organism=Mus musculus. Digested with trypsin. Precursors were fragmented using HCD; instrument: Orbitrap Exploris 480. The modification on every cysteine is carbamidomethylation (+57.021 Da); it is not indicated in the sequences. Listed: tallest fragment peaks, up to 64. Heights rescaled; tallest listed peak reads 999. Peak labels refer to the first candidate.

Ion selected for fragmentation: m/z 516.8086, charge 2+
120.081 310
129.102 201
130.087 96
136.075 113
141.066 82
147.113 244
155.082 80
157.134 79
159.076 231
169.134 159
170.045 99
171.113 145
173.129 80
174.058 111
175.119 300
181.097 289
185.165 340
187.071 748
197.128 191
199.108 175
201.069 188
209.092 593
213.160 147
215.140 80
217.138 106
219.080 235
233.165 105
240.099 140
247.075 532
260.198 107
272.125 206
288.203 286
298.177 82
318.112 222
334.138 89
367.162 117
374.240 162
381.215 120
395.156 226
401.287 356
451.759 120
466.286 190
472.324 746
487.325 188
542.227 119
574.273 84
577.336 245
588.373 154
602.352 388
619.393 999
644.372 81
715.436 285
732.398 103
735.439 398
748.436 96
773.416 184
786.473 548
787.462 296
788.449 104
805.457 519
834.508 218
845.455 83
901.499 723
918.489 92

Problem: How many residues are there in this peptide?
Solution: Its length is 10 residues.

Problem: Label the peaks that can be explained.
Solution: 147.113 is y1+ +K | 260.198 is y2+ +L | 588.373 is y6+ | 735.439 is y7+ +F | 834.508 is y8+ +V | 466.286 is y9++ +P | 199.108 is b2+ +TP | 298.177 is b3+ +V | 773.416 is b8+ | 129.102 is y1-H2O+ | 130.087 is y1-NH3+ | 181.097 is b2-H2O+ | 171.113 is a2+ | 120.081 is imm. F

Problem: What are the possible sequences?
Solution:
  TPVFLGSALK	high, 99%

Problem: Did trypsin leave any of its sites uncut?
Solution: Missed cleavages: none.

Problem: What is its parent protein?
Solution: Elongation factor G, mitochondrial (Gfm1, Q8K0D5), residues 294 to 303.

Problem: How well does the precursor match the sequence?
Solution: The error is +1.1 ppm, given a calculated m/z of 516.8080.

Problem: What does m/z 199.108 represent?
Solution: m/z 199.108, ion b2+, the first 2 residues (TP), charge 1+.